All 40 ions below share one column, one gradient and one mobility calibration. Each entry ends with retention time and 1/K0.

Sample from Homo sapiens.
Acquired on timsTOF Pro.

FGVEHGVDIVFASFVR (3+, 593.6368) RT 86.3 min; 1/K0 = 0.858
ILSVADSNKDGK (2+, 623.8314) RT 21.7 min; 1/K0 = 0.961
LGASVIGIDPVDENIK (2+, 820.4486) RT 69.5 min; 1/K0 = 1.069
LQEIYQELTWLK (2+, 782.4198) RT 83.9 min; 1/K0 = 1.047
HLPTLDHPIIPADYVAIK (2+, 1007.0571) RT 69.5 min; 1/K0 = 1.197
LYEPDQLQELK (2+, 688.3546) RT 54.7 min; 1/K0 = 0.985
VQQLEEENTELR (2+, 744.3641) RT 36.5 min; 1/K0 = 1.017
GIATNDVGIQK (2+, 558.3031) RT 32.8 min; 1/K0 = 0.879
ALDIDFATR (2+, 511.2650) RT 56.7 min; 1/K0 = 0.855
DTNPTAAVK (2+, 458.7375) RT 21.2 min; 1/K0 = 0.775
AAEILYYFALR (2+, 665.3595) RT 87.0 min; 1/K0 = 0.961
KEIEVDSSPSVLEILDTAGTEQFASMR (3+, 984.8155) RT 94.3 min; 1/K0 = 1.058
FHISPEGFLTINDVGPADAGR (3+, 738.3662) RT 78.5 min; 1/K0 = 0.872
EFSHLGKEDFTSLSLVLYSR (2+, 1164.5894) RT 77.7 min; 1/K0 = 1.274
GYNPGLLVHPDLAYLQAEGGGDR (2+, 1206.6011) RT 74.3 min; 1/K0 = 1.294
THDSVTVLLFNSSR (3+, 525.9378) RT 58.0 min; 1/K0 = 0.835
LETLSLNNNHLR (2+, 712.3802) RT 41.7 min; 1/K0 = 1.029
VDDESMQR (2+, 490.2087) RT 15.4 min; 1/K0 = 0.805
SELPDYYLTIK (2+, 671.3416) RT 67.0 min; 1/K0 = 0.961
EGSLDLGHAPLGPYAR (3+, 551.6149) RT 55.6 min; 1/K0 = 0.860
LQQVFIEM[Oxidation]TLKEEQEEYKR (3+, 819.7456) RT 57.4 min; 1/K0 = 1.039
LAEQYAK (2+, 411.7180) RT 17.4 min; 1/K0 = 0.779
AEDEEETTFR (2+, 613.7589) RT 26.9 min; 1/K0 = 0.897
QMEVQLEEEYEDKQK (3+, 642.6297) RT 42.5 min; 1/K0 = 0.910
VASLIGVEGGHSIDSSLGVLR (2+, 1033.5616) RT 71.1 min; 1/K0 = 1.288
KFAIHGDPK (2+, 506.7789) RT 13.2 min; 1/K0 = 0.854
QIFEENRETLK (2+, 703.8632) RT 33.1 min; 1/K0 = 0.985
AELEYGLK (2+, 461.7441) RT 38.3 min; 1/K0 = 0.817
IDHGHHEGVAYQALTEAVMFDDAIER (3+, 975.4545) RT 77.9 min; 1/K0 = 1.057
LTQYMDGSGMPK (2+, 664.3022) RT 40.9 min; 1/K0 = 0.957
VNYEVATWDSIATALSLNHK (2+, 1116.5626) RT 93.0 min; 1/K0 = 1.325
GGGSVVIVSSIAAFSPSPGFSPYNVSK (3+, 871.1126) RT 92.1 min; 1/K0 = 1.094
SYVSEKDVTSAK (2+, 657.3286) RT 24.6 min; 1/K0 = 0.980
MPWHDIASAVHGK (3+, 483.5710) RT 44.1 min; 1/K0 = 0.798
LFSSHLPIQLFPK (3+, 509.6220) RT 76.0 min; 1/K0 = 0.825
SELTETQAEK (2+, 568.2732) RT 19.5 min; 1/K0 = 0.888
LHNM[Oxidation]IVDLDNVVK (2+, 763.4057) RT 54.1 min; 1/K0 = 1.059
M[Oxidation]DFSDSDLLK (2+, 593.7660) RT 52.0 min; 1/K0 = 0.917
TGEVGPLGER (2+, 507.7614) RT 30.3 min; 1/K0 = 0.814
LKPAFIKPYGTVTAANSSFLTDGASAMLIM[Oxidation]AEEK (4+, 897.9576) RT 84.1 min; 1/K0 = 1.004